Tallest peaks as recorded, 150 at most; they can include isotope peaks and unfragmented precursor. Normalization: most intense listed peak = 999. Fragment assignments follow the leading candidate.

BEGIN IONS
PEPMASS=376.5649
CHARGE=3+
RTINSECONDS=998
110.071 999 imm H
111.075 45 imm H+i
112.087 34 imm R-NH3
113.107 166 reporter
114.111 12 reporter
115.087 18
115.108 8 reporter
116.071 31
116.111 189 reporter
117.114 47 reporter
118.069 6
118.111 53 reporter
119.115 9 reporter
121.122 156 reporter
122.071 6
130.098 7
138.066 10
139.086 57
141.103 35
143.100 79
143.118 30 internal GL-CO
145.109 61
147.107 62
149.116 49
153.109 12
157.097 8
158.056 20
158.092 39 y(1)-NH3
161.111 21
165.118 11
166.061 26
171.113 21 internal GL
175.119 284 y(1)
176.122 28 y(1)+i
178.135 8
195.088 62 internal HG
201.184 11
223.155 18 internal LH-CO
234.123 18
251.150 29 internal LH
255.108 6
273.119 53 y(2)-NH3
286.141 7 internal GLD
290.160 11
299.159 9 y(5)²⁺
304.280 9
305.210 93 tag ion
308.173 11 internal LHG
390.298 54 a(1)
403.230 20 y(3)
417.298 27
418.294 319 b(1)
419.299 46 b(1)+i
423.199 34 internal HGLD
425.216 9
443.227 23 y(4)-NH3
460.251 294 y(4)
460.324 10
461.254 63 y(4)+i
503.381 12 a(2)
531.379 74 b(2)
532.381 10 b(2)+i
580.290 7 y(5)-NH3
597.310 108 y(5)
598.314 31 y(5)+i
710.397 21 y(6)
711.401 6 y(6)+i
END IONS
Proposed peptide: [iTRAQ8plex]-ILHGLDR (prob. 99%)
Modifications: an iTRAQ 8-plex tag on the N-terminus; Monoisotopic mass: 1126.6765 Da; Cleavages seen: 5 of 6; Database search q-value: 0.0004; Order not shown by the fragments: L5-D6

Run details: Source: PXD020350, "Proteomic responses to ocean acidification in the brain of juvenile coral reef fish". The sample analysed here came from Acanthochromis polyacanthus. Sample details: material: whole brain; time: juvenile, 5 weeks old; extract: protein, tryptic peptides, SCX fractionated; mixed channels: control and elevated CO2 (short-term, long-term, inter-generational) for sensitive and tolerant parental phenotypes. The digest was prepared with trypsin. For these measurements the instrument was Q Exactive HF.